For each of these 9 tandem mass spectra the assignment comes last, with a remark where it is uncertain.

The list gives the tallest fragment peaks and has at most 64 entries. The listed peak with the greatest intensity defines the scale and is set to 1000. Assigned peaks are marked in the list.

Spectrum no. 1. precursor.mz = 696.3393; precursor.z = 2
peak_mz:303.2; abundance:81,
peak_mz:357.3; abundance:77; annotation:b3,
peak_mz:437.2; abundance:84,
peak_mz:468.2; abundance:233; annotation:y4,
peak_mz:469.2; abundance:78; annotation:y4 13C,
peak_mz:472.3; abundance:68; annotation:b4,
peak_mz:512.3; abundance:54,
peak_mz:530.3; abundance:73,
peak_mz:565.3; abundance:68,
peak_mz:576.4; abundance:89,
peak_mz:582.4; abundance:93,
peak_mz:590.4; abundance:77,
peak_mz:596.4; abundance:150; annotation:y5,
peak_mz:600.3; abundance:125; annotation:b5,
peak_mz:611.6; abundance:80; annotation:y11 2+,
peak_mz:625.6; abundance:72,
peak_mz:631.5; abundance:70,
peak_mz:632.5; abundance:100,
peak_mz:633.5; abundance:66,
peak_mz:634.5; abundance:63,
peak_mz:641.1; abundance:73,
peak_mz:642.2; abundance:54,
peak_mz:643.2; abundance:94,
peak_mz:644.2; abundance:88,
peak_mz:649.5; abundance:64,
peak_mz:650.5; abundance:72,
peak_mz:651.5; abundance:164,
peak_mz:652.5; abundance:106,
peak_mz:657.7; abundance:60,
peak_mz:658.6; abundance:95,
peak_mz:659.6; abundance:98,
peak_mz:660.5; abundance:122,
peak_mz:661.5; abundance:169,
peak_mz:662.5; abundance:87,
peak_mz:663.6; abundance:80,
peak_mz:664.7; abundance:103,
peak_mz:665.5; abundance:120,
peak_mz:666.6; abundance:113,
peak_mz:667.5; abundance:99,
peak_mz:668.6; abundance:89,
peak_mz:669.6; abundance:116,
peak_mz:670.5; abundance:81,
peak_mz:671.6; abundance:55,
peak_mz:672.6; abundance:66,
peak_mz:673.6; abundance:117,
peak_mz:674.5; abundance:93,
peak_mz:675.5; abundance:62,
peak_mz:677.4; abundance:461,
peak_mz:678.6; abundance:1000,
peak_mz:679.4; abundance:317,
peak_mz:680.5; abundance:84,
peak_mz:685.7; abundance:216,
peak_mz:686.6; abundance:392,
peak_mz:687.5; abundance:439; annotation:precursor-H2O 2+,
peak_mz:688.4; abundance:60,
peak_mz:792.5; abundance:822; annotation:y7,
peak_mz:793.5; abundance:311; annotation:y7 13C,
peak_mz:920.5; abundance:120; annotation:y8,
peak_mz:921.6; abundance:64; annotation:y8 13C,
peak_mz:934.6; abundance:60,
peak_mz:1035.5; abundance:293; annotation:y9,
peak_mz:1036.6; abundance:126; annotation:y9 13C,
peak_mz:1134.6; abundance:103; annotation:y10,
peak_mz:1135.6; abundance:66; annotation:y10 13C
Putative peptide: [+42.0106]-QSVDQPVQTGYK (probable)
Mods: acetylation on the N-terminus
Chemical formula: C60H94N16O22
Calculated mass: 1390.6729 Da
Precursor error: -6.3 ppm

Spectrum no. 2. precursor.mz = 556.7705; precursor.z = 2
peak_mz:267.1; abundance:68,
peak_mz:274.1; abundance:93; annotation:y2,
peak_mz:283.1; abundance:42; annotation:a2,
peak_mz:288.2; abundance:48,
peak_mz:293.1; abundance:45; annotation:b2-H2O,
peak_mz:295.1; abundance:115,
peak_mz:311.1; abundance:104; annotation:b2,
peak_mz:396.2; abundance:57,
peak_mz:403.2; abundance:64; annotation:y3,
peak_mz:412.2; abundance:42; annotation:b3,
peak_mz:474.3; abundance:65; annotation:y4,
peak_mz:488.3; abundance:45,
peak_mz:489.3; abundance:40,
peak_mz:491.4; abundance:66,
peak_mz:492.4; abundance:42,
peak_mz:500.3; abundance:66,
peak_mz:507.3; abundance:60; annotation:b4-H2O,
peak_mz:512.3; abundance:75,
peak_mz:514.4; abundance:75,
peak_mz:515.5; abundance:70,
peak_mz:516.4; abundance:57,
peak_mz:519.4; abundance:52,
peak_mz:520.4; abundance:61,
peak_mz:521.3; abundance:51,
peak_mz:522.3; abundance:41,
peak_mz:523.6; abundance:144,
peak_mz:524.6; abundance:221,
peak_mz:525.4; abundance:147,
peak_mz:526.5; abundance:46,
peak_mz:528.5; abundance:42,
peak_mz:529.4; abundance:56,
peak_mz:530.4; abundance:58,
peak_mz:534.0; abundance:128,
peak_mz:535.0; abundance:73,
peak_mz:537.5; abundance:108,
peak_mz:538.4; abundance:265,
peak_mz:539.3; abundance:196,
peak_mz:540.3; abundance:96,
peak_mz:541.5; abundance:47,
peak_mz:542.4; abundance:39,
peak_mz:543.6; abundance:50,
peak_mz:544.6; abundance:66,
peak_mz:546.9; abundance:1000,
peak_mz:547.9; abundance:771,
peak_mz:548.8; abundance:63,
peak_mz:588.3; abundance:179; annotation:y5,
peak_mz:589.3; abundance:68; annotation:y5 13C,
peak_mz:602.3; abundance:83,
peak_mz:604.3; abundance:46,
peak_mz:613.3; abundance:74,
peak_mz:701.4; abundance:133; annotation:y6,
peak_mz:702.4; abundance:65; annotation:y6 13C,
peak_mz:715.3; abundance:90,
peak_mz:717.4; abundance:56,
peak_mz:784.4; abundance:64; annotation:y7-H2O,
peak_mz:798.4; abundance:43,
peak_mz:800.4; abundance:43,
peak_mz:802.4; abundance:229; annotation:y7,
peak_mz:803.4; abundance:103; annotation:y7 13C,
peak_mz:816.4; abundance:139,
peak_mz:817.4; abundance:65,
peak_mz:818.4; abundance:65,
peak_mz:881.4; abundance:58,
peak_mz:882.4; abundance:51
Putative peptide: M[+31.9898]FTINAEVR (probable)
Mods: dioxidation on M1
Chemical formula: C47H77N13O16S
Calculated mass: 1111.5332 Da
Precursor error: -6.1 ppm

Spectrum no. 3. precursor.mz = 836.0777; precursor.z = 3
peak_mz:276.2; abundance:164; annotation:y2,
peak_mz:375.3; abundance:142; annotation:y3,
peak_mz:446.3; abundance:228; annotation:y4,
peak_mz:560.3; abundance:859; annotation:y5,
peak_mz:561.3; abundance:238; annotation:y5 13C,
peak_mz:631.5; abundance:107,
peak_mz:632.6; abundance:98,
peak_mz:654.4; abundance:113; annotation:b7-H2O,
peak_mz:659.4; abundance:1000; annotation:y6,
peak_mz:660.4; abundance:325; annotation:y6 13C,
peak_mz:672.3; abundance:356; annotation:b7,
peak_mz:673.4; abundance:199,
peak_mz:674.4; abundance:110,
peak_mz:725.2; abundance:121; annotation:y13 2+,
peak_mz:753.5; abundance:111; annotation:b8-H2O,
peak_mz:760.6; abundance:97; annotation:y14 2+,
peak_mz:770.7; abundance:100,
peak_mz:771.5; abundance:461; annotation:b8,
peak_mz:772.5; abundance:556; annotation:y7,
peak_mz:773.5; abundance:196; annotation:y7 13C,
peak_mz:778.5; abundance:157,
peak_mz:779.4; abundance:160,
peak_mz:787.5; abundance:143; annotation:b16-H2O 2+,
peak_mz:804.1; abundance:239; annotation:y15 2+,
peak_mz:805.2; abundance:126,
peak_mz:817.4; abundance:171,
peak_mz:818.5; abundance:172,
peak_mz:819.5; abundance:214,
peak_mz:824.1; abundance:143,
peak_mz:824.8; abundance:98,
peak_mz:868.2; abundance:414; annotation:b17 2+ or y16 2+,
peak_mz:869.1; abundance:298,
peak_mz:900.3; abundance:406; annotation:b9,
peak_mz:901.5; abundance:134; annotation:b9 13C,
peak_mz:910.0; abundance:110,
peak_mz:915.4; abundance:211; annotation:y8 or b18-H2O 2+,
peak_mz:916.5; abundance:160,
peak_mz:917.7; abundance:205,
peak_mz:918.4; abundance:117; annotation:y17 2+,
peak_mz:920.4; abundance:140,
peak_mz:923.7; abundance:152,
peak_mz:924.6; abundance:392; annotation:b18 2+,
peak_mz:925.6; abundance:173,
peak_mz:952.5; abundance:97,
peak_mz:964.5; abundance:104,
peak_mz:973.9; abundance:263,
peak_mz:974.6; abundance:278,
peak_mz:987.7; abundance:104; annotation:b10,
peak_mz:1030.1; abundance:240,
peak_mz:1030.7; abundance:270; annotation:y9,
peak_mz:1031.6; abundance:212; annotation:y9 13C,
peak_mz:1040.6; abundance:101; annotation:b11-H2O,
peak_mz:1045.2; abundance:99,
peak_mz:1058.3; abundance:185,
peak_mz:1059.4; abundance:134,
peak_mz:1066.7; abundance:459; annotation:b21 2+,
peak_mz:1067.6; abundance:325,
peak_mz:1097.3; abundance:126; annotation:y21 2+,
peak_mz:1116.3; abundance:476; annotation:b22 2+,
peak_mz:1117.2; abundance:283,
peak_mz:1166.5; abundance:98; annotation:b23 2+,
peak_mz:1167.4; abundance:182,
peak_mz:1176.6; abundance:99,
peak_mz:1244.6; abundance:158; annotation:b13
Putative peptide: VDVGSTLVESAGETMDE[+14.0157]IVNAVTR (possible); alternatively VDVGSTLVESAGETMD[+14.0157]EIVNAVTR (unlikely)
The peaks do not settle the modification site.

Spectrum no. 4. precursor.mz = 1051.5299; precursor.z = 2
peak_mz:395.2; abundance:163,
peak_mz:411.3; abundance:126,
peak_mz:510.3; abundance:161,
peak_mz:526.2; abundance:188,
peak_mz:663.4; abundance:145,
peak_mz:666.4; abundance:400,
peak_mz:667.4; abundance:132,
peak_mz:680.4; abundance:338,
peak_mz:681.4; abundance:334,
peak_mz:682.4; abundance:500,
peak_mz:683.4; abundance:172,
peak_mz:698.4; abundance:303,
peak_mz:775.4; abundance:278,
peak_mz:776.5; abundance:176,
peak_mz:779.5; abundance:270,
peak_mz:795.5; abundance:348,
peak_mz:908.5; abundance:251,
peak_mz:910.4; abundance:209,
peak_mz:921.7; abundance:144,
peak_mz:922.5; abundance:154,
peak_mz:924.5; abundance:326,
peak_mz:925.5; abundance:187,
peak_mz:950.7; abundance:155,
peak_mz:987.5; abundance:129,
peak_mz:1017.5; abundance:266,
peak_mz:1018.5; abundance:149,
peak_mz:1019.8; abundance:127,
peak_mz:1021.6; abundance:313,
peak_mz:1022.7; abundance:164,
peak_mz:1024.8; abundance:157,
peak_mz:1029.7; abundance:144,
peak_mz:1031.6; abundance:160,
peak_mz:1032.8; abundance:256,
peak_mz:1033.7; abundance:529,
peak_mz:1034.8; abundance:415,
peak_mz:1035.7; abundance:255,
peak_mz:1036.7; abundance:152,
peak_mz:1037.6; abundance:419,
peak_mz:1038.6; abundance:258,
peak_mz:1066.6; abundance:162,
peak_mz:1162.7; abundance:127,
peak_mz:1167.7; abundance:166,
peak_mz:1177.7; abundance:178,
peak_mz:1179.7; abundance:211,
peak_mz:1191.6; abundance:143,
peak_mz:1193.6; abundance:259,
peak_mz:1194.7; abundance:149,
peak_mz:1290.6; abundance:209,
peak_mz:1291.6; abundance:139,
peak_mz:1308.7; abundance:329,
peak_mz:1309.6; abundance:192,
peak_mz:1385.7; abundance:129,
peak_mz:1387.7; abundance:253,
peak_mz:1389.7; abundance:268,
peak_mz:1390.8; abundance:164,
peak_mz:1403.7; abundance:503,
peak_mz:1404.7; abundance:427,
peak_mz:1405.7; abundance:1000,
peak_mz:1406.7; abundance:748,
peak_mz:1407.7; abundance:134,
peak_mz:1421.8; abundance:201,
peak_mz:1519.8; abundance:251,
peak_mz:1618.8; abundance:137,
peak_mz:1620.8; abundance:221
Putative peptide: no reliable match

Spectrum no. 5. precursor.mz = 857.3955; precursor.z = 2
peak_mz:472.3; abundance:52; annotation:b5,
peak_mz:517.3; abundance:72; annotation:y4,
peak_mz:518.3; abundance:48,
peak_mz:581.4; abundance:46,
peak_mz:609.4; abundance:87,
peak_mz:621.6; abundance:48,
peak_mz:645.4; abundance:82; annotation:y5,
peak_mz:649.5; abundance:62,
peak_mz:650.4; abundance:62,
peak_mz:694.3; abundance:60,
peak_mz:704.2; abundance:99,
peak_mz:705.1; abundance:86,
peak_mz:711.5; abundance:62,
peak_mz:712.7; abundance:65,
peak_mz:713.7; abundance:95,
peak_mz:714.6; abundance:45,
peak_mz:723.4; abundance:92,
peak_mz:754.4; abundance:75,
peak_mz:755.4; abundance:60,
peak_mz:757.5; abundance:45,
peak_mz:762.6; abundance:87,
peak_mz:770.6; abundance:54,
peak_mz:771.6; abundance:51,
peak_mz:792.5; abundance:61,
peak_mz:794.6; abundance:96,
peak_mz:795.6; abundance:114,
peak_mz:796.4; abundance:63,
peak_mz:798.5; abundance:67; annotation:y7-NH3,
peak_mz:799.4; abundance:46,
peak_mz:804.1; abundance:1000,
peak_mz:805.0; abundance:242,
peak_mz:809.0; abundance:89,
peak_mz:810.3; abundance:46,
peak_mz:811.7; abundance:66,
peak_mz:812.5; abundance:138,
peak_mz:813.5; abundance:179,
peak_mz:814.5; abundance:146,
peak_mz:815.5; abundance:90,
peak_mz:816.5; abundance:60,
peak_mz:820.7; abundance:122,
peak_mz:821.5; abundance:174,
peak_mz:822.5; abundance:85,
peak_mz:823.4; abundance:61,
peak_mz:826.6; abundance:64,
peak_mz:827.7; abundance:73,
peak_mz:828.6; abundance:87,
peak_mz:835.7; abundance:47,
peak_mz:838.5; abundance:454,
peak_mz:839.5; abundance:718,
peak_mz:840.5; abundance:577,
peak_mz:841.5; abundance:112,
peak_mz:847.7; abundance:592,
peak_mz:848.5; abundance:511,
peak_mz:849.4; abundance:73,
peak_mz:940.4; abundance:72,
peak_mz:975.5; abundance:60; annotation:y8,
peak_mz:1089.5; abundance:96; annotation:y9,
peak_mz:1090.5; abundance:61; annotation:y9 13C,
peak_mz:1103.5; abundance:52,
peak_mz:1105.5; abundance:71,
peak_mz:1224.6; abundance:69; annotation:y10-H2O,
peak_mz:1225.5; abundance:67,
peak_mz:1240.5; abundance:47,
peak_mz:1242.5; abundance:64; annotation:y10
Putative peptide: ATDIAH[+15.9949]NC[+57.0215]GLQQVDR (possible)

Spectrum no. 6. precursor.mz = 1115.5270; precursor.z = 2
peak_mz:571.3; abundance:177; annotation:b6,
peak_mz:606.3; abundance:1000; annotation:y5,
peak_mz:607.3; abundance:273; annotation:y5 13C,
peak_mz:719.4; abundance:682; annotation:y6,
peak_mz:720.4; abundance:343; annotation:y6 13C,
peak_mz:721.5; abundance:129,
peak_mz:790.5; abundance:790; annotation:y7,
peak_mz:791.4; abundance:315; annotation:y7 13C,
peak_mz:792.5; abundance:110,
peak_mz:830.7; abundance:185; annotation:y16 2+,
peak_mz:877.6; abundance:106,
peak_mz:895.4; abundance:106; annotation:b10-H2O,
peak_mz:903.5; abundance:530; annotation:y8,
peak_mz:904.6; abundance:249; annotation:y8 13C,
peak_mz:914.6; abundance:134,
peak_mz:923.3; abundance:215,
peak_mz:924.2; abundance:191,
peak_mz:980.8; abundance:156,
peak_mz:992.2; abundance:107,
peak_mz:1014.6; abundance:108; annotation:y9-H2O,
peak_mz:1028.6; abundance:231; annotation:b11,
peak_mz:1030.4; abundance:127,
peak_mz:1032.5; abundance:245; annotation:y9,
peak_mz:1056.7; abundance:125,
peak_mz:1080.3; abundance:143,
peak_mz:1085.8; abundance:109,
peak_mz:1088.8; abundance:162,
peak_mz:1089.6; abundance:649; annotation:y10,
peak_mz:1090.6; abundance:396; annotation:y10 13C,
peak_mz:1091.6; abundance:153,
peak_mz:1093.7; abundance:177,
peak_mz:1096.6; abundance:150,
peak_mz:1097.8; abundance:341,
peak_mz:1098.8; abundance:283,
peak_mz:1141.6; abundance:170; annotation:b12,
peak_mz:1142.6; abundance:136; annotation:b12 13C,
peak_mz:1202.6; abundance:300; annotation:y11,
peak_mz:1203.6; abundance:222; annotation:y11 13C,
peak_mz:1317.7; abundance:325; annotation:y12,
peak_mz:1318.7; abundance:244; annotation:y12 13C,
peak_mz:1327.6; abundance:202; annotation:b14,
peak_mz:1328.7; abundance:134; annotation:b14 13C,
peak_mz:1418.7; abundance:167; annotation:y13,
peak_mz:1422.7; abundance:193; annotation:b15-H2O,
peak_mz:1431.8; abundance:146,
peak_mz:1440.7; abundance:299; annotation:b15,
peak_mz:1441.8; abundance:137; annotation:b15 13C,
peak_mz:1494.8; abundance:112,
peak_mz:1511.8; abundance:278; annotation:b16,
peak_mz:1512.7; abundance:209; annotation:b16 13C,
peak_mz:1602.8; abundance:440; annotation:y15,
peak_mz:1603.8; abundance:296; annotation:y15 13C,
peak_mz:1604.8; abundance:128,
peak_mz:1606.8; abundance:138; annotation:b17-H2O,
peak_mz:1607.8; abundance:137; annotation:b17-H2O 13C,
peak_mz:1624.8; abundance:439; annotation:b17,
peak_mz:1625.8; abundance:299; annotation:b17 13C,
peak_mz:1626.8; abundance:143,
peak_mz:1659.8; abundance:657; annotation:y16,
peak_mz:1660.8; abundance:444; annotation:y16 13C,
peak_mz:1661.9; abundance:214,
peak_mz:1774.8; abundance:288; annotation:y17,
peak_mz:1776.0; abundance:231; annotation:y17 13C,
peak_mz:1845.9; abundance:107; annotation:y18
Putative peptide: GDVLADGPSTDLGELALGQN[+0.9840]MR (possible); alternatively GDVLADGPSTDLGELALGQ[+0.9840]NMR (unlikely)
The peaks do not settle the modification site.

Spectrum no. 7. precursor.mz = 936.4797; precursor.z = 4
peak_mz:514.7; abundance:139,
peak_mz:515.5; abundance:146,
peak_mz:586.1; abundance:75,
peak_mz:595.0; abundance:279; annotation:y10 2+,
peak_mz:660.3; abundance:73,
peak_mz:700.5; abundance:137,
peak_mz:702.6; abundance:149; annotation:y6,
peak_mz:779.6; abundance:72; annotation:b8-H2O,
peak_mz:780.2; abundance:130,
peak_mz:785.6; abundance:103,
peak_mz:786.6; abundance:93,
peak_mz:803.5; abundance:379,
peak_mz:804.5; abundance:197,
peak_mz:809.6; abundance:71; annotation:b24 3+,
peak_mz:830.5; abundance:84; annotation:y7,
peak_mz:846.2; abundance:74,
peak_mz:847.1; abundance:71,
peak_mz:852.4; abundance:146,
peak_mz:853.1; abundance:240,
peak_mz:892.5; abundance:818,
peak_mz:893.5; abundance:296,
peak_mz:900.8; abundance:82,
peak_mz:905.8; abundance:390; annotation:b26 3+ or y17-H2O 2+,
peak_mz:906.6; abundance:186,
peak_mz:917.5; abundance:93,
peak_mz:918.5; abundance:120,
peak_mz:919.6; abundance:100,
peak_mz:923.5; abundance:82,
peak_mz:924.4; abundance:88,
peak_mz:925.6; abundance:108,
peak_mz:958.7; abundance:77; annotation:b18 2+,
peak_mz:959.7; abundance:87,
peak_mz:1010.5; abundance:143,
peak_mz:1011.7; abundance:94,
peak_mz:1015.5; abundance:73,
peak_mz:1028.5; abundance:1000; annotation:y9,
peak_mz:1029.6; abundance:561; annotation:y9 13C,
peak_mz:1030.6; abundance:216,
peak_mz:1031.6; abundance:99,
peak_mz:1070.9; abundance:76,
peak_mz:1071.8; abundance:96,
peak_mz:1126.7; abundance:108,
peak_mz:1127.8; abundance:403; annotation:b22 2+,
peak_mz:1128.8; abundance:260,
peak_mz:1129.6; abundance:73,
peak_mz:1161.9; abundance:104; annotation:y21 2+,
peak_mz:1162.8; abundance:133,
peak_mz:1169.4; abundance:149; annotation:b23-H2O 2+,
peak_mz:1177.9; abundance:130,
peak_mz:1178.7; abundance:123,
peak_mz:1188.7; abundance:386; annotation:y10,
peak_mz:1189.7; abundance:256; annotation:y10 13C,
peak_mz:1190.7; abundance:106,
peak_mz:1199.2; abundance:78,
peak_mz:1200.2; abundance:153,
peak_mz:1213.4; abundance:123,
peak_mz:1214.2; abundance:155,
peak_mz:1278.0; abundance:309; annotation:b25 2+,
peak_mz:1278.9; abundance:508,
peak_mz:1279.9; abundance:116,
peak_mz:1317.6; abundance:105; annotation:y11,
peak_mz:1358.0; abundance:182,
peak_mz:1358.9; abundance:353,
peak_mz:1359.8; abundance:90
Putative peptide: GNVVNLSLGFSHPVDHQ[+0.9840]LPAGITAEC[+57.0215]PTQTEIVLK (unlikely); alternatively GN[+0.9840]VVNLSLGFSHPVDHQLPAGITAEC[+57.0215]PTQTEIVLK (unlikely); alternatively GNVVN[+0.9840]LSLGFSHPVDHQLPAGITAEC[+57.0215]PTQTEIVLK (unlikely); alternatively GNVVNLSLGFSHPVDHQLPAGITAEC[+57.0215]PTQTEIVLK picked at isotope +1 (unlikely)

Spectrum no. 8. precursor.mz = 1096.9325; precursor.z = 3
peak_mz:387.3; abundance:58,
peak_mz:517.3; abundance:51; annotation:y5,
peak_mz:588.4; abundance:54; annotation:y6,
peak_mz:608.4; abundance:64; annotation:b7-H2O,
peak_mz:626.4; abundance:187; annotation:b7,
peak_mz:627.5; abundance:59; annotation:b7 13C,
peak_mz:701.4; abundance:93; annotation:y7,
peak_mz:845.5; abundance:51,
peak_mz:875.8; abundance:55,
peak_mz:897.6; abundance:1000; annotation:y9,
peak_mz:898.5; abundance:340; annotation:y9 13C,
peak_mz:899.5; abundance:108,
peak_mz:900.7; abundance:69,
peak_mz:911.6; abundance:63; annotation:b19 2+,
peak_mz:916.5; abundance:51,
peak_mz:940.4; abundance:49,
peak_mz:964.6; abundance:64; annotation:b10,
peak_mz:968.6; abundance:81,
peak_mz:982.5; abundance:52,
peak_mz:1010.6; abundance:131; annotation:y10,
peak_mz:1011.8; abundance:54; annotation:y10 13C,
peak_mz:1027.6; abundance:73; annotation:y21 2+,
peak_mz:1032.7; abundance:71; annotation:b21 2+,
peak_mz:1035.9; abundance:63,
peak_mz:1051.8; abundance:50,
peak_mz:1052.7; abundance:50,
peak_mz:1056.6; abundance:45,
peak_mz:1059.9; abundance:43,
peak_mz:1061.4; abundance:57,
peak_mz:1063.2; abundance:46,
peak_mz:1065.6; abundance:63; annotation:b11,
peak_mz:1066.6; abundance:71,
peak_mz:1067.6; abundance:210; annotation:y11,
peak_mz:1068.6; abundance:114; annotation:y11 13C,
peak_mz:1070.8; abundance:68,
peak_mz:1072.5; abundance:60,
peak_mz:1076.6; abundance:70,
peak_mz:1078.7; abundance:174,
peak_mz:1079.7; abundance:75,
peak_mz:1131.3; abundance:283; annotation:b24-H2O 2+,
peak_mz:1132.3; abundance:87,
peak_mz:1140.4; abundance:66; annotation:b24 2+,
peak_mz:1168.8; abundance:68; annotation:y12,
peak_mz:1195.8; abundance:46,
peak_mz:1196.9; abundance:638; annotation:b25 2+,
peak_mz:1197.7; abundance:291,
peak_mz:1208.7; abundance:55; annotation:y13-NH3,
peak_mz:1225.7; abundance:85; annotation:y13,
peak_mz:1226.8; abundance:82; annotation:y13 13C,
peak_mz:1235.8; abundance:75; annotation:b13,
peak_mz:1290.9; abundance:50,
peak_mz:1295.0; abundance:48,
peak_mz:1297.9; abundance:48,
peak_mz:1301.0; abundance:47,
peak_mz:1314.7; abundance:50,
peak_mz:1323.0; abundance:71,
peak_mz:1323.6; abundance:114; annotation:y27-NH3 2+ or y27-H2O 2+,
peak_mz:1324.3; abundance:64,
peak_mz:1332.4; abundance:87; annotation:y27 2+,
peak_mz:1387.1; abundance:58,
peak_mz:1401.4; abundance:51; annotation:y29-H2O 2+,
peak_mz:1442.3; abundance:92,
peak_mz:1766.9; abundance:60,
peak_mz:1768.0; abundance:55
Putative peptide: IVTGVGVPQITAVSDAVE[+14.0157]ALEGTGIPVIADGGIR (unlikely); alternatively IVTGVGVPQITAVSD[+14.0157]AVEALEGTGIPVIADGGIR (unlikely); alternatively IVTGVGVPQITAVSDAVEALE[+14.0157]GTGIPVIADGGIR (unlikely)
The peaks do not settle the modification site.

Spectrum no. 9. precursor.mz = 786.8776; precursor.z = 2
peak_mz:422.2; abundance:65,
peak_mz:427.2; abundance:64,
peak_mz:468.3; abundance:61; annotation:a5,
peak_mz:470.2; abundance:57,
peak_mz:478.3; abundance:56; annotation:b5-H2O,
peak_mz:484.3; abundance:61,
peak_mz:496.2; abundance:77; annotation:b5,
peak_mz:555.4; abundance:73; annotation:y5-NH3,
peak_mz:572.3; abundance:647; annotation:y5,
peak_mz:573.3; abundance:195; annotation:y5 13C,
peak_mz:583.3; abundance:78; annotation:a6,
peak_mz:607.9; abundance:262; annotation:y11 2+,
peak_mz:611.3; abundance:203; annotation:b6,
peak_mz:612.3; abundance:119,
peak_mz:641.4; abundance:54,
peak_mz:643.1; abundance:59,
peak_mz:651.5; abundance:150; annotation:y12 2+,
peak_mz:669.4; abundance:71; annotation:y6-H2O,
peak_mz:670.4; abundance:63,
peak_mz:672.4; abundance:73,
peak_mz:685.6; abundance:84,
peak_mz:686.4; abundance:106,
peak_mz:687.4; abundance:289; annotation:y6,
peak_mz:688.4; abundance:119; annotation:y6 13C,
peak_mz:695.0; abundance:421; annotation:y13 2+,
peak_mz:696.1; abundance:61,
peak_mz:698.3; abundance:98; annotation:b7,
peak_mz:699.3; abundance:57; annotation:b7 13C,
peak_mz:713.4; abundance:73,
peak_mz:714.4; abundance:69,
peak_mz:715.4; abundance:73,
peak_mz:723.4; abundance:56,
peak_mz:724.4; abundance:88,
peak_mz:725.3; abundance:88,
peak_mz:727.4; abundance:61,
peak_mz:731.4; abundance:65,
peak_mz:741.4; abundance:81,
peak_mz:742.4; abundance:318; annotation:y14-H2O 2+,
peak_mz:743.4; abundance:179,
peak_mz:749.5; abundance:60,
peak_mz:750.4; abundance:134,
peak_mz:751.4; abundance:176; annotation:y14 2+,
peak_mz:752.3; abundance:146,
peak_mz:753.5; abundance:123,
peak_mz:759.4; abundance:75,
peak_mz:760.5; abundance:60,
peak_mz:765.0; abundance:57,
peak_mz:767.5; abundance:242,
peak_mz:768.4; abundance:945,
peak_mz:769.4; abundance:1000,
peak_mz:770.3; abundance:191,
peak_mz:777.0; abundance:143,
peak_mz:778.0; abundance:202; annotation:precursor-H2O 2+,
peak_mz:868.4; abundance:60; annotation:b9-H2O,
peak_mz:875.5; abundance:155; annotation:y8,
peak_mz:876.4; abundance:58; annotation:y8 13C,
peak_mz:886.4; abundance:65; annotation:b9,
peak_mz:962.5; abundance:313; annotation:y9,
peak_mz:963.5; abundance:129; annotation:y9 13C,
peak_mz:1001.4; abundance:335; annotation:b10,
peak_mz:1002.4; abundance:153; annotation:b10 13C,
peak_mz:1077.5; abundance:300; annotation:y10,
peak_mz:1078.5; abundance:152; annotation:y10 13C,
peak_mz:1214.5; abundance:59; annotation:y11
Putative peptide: AISSHDSSTN[+0.9840]GLINR (confident)
Mods: deamidation on N10
Chemical formula: C63H105N21O26
Calculated mass: 1571.7540 Da
Precursor error: -8.5 ppm

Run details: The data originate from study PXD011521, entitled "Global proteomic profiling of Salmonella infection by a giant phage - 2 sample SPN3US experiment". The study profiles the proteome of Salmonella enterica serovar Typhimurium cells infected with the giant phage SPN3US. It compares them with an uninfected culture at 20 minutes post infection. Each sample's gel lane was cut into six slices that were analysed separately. Digestion: trypsin. Data acquired on LTQ Orbitrap Velos. Fragment masses are of low resolution, good to about 0.5 m/z.